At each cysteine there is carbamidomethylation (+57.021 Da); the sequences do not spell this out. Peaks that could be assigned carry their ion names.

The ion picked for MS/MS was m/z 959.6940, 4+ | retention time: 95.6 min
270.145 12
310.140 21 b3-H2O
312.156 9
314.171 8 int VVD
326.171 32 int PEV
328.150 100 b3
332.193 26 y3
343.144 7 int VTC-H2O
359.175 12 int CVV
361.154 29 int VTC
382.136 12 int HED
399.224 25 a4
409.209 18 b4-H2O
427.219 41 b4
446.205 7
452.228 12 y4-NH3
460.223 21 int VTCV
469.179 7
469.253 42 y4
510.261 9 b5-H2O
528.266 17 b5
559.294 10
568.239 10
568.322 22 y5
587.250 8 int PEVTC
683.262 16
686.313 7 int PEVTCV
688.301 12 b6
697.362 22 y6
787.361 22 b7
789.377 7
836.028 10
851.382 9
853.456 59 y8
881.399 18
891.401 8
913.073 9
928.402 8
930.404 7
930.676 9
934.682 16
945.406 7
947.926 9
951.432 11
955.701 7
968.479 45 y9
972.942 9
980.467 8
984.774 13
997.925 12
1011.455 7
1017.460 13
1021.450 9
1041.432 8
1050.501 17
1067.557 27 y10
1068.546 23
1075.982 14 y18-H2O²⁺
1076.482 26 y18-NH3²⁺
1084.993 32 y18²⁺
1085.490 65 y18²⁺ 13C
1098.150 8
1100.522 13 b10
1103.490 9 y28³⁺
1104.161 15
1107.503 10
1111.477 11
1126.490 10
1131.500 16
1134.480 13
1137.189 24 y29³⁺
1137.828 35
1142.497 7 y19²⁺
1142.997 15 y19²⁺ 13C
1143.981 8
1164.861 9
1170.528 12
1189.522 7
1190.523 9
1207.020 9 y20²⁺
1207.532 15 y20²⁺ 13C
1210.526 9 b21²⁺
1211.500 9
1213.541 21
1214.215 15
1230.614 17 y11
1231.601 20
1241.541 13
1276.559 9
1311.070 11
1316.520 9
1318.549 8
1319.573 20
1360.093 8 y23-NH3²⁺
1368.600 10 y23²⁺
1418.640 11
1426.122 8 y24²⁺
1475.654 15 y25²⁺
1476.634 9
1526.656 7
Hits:
  TPEVTCVVVDVSHEDPEVQFNWYVDGVEVHNAK plus a potassium ion in place of a proton (+37.956 Da), site not determined [strong]
Precursor neutral mass: 3834.747 Da

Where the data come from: Sampled organism(s): Mus musculus. Experimental condition: strain: C57BL/6; material: testis extract; genotype: Mael knockout; time: 3 months of age; treatment: anti-ORF1p immunoprecipitation; rnase treatment: none. The enzyme used for digestion was trypsin. Spectra from Q Exactive, fragmentation method HCD.